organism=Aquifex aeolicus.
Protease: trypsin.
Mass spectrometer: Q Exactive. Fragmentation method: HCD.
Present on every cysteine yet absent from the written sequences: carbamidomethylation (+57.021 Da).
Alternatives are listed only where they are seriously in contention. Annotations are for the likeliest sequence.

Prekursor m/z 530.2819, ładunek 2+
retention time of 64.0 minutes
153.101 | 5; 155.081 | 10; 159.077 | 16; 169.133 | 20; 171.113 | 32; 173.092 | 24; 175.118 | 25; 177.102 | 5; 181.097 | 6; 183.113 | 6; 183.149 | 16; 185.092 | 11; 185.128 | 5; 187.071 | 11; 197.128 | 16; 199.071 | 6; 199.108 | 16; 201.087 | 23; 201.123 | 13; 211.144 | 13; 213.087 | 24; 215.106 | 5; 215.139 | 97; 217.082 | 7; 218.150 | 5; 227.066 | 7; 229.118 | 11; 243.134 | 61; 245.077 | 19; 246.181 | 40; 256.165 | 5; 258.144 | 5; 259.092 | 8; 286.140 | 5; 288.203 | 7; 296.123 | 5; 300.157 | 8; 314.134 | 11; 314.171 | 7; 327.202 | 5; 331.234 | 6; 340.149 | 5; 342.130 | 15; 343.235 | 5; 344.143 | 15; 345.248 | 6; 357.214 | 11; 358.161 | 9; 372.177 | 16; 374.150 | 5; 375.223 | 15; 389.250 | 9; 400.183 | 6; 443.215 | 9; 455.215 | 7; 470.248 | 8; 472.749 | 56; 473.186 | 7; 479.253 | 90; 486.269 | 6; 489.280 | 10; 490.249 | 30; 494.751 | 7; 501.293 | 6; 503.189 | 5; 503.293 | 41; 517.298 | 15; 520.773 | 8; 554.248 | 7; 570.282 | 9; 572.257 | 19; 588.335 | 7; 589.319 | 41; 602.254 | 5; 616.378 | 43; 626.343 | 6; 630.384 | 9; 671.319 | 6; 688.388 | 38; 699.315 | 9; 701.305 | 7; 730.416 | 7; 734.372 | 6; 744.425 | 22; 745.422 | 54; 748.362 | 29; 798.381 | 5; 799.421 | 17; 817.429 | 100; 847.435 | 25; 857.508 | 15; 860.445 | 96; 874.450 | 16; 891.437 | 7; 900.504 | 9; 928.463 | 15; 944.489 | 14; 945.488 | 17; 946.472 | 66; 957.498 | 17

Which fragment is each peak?
y2 at 246.181, y3 at 375.223, y4 at 490.249, y5 at 589.319, y6 at 688.388, y7 at 817.429, y8 at 946.472, b2 at 243.134, b3 at 372.177, y3-H2O at 357.214, y7-H2O at 799.421, y8-H2O at 928.463, a2 at 215.139, internal-VVD at 314.171, internal-EEV-H2O at 340.149, internal-VDE at 344.143, internal-EEV at 358.161, internal-EVVD at 443.215

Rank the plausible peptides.
IEEVVDEVK, firm, 99%